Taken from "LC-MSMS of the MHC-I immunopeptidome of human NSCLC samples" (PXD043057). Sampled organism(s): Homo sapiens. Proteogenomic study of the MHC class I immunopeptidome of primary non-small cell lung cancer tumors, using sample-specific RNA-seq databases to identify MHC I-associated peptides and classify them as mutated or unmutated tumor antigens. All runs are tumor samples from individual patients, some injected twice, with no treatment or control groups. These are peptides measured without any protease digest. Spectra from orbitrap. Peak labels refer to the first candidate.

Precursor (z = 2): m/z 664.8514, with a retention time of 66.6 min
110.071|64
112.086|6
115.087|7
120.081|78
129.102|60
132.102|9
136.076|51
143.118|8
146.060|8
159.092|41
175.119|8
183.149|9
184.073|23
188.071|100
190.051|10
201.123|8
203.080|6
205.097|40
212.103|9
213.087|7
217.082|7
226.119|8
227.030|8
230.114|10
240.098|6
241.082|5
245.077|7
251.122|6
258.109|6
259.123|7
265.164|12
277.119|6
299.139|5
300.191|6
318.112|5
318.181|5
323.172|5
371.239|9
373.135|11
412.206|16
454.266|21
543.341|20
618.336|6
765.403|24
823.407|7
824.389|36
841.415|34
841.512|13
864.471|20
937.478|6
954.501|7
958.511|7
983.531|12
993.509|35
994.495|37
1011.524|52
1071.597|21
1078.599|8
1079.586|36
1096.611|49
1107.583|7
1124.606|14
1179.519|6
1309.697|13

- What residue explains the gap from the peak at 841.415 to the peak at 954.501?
  The step is 113.086; leucine or isoleucine (L/I) has residue mass 113.084 and matches it.

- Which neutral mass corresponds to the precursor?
  That works out to 1327.688 Da: (m/z − 1.00728) × 2.

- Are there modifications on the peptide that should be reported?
  No modification to report.

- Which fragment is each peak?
  y1 +W 205.097, y2 +L 318.181, y8 958.511, y9 +L 1071.597, b2 +QE 258.109, b7 841.415, b8 +L 954.501, b9 +G 1011.524, b10 +L 1124.606, b2-H2O 240.098, b2-NH3 241.082, b7-H2O 823.407, b7-NH3 824.389, b7-H2O 2+ 412.206, b8-NH3 937.478, b9-H2O 993.509, b9-NH3 994.495, b10-NH3 1107.583, a2 230.114, a9 983.531, a10 1096.611, immonium R-NH3 112.086, immonium W 159.092

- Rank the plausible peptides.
  QELQRADLGLW
Estimated confidence: confident